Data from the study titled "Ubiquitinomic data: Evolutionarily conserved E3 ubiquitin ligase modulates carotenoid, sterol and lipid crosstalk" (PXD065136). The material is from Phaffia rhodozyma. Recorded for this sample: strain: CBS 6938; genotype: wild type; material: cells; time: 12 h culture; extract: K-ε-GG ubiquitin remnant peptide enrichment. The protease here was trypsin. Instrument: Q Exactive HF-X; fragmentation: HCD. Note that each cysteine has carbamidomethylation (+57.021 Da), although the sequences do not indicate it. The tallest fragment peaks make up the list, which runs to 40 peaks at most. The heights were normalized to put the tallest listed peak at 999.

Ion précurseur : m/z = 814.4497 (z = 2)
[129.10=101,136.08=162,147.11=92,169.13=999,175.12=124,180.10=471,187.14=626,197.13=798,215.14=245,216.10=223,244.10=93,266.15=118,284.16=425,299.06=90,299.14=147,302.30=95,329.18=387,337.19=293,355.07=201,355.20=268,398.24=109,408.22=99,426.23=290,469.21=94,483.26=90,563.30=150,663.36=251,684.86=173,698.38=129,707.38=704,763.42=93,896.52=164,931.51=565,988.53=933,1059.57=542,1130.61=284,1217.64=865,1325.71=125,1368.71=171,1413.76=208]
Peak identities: 988.53 -> y10+; 1217.64 -> y13+; 197.13 -> b2-H2O+; 707.38 -> y15++; 187.14 -> a2+; 931.51 -> y9+; 1059.57 -> y11+; 284.16 -> int PVS; 329.18 -> int VSAA; 426.23 -> int PVSAA; 1130.61 -> y12+; 355.20 -> int PVSA; 215.14 -> b2+; 1413.76 -> y15+; 1368.71 -> b15+; 563.30 -> y5+; 698.38 -> y15-H2O++; 266.15 -> int PVS-H2O; 129.10 -> y1-H2O+; 763.42 -> y7+; 147.11 -> y1+; 483.26 -> int PVSAAG
Interpretation: TIPVSAAGPASLSESIK, probability 0.99
Modifications: none
Molecular formula: C71H122N18O25
Calculated monoisotopic mass: 1626.8829 Da
Mass error: +1.2 ppm
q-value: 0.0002
Source protein: Pattern-formation protein/guanine nucleotide exchange factor (A0A0F7SK31)
Protein positions: 230-246
Taxon: Phaffia rhodozyma
Observed mass: 1626.885 Da